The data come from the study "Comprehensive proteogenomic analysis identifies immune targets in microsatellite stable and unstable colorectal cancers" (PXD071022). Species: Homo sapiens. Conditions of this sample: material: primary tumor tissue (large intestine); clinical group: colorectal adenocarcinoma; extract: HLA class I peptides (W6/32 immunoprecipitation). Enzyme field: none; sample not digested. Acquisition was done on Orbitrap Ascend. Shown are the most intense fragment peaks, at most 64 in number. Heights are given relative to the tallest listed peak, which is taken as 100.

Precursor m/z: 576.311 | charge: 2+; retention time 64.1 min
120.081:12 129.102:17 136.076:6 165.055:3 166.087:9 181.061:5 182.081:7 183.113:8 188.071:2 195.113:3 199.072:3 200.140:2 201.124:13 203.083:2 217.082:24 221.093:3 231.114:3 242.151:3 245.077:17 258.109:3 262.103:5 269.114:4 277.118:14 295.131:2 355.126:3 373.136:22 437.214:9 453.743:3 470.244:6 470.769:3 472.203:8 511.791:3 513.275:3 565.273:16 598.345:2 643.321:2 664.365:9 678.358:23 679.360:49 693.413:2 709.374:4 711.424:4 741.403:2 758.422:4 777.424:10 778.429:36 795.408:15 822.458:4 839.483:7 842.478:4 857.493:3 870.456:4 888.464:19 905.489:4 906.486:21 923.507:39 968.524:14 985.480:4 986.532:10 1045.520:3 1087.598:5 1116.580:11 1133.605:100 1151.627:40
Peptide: EVKMKLQEF 99%
PTMs: none
Formula: C52H86N12O15S
Monoisotopic mass: 1150.6056 Da
Cleavages seen: 6 of 8
Order not shown by the fragments: K5-Q7
Assigned peaks:
166.09 y1
295.13 y2
664.37 y5
795.41 y6
923.51 y7
511.79 y8++
857.49 b7
986.53 b8
277.12 y2-H2O
905.49 y7-H2O
906.49 y7-NH3
453.74 y7-NH3++
470.24 b4-H2O
598.35 b5-H2O
711.42 b6-H2O
839.48 b7-H2O
968.52 b8-H2O
201.12 a2
120.08 imm(F)
Probable co-eluting peptide: DEQVLQRDF, 2+, precursor 575.28. Ions: b2 245.08, b3 373.14, y3 437.21, b4 472.20, y4 565.27, y5 678.36, y6 777.42